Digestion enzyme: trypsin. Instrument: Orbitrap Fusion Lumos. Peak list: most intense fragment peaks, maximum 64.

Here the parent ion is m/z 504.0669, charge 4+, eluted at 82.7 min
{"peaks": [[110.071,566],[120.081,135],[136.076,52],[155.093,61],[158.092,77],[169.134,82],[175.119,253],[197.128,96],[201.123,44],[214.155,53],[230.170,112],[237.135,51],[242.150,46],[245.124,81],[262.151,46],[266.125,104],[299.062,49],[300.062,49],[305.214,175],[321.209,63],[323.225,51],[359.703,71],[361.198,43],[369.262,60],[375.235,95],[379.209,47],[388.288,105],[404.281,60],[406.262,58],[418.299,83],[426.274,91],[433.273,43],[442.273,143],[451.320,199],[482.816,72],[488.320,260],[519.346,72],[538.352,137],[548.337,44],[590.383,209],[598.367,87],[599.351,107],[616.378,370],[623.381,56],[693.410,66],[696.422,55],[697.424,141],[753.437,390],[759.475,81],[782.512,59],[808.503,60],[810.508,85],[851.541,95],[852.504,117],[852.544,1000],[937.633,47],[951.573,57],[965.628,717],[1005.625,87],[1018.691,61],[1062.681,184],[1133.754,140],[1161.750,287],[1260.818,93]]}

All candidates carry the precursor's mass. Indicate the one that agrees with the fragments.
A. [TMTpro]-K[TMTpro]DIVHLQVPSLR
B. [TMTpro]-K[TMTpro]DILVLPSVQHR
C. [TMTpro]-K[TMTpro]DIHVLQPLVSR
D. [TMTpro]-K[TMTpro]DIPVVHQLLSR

D fits best. Matched ions (b and y): 5 for A, 5 for B, 5 for C and 14 for D.

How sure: 0.99
Ions assigned: {"imm(H)": 110.07, "y1-17": 158.09, "internal PV-28": 169.13, "y1": 175.12, "internal PV": 197.13, "internal LS": 201.12, "internal QL-28": 214.16, "internal VH": 237.14, "internal QL": 242.15, "y2-17": 245.12, "y2": 262.15, "internal HQ": 266.13, "tag ion": 305.21, "b1(2+)": 369.26, "y3": 375.24, "internal HQL": 379.21, "y4": 488.32, "y5-18": 598.37, "y5-17": 599.35, "y5": 616.38, "y6": 753.44, "y7": 852.50, "b2": 852.54, "a3": 937.63, "y8": 951.57, "b3": 965.63, "b4": 1062.68, "a5": 1133.75, "b5": 1161.75, "b6": 1260.82}